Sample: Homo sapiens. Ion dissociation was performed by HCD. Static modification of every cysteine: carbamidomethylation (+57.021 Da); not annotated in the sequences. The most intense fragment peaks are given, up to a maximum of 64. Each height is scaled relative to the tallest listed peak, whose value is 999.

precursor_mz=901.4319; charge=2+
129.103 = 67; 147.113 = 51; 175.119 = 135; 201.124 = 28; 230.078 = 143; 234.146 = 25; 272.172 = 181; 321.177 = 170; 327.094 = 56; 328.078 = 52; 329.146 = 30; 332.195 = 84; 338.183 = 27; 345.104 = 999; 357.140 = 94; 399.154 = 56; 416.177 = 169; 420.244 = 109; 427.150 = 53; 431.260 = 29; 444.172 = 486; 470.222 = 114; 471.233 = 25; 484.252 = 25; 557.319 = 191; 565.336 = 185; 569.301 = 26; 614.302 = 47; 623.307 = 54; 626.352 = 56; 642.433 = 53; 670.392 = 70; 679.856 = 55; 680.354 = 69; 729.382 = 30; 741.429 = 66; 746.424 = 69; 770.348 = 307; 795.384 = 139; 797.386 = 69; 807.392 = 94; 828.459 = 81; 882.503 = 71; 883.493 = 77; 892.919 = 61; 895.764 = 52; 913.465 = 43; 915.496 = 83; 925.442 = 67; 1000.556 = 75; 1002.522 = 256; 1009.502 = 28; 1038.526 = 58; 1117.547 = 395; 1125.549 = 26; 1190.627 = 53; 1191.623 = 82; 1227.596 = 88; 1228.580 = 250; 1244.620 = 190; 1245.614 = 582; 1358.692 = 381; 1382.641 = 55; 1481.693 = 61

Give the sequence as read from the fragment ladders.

Since the precursor at m/z 901.4319 has charge 2+, its neutral mass is 1800.849 Da.

y ladder (C-terminus first), start = water + proton (19.018):
y1 147.113: +128.095 = K
y2 234.146: +87.033 = S
y3 321.177: +87.031 = S
y4 420.244: +99.067 = V
y6 670.392: +250.148 = a gap, perhaps H + L/I
y7 741.429: +71.037 = A
y8 828.459: +87.030 = S
y9 915.496: +87.037 = S
y10 1002.522: +87.026 = S
y11 1117.547: +115.025 = D
y12 1245.614: +128.067 = Q
y13 1358.692: +113.078 = L/I
Taking the last y ion from MH+ leaves 443.16 = a stretch of undetermined residues

b-ion ladder, read starting at the N-terminus, from a single proton (1.007):
b2 230.078: +229.071 = a gap, perhaps D + N
b3 345.104: +115.026 = D
b4 444.172: +99.068 = V
b? 1481.693: +1037.521 = a stretch of undetermined residues
Delta (MH+ - H2O - last b): 302.15 = a stretch of undetermined residues

These steps get as far as <gap 229.071>DVLQDSSSA<gap 250.148>VSSK, leaving the gaps open. Read L as L or I.

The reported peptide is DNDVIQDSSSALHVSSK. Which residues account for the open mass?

DN weighs 229.070, for the gap of 229.071.
LH weighs 250.143, for the gap of 250.148.
Total: 1800.849 Da calculated, 1800.849 Da from the precursor.

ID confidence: near certain, 99%
Fragment annotation: 147.113 -> y1 +K, 234.146 -> y2 +S, 321.177 -> y3 +S, 420.244 -> y4 +V, 670.392 -> y6 +LH, 741.429 -> y7 +A, 828.459 -> y8 +S, 915.496 -> y9 +S, 1002.522 -> y10 +S, 1117.547 -> y11 +D, 1245.614 -> y12 +Q, 623.307 -> y12^2, 1358.692 -> y13 +I, 679.856 -> y13^2, 729.382 -> y14^2 +V, 230.078 -> b2 +DN, 345.104 -> b3 +D, 444.172 -> b4 +V, 1481.693 -> b14, 129.103 -> y1-H2O, 1227.596 -> y12-H2O, 1228.580 -> y12-NH3, 614.302 -> y12-H2O^2, 327.094 -> b3-H2O, 328.078 -> b3-NH3, 427.150 -> b4-NH3, 416.177 -> a4, 892.919 -> precursor-NH3^2, 329.146 -> int. NDV, 680.354 -> y13^2 M+1